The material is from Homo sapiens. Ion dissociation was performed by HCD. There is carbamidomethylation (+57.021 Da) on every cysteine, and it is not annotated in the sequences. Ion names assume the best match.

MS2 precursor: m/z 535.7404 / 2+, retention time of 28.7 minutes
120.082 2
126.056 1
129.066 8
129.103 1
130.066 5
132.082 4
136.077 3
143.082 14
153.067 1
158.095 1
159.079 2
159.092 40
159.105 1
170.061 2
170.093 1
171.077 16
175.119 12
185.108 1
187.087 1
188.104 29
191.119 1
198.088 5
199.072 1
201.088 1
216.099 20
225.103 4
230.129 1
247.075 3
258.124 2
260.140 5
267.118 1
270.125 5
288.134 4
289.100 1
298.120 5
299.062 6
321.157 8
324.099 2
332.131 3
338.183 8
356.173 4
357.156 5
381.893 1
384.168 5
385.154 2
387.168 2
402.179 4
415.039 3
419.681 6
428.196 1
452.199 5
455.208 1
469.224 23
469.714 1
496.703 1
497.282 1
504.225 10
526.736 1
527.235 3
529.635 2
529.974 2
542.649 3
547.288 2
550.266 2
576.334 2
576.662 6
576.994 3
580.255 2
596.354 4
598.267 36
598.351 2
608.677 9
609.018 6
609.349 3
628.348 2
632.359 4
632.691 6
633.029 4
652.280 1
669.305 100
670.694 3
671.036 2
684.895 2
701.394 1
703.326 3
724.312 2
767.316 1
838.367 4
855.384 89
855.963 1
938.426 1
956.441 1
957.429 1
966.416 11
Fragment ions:
ion	m/z
Imm-Y	136.077
y1-NH3	158.095
Imm-W	159.092
y1	175.119
a2	188.104
b2-H2O	198.088
b2-NH3	199.072
int(AE)	201.088
b2	216.099
int(WA-CO)	230.129
int(WA)	258.124
int(TW-CO)	260.140
int(TW-H2O)	270.125
int(TW)	288.134
y2-NH3	321.157
int(AEM)	332.131
y2	338.183
b3-H2O	384.168
b3-NH3	385.154
int(WAE)	387.168
b3	402.179
y6-NH3 2+	419.681
y6 2+	428.196
y3-NH3	452.199
b4-H2O	455.208
y3	469.224
y7-H2O 2+	469.714
p-H2O 2+	526.736
y4-H2O	580.255
y4	598.267
y5-NH3	652.280
y5	669.305
y6	855.384
y7-H2O	938.426
y7	956.441
ID: NTWAEMYR
How sure: almost certain, 99%
Also possible: none in contention
Mods: none; Molecular formula: C47H67N13O14S; Monoisotopic mass: 1069.4651 Da; Cleavages seen: 7 of 7; Taxon: Homo sapiens; Residues the ladder does not order: none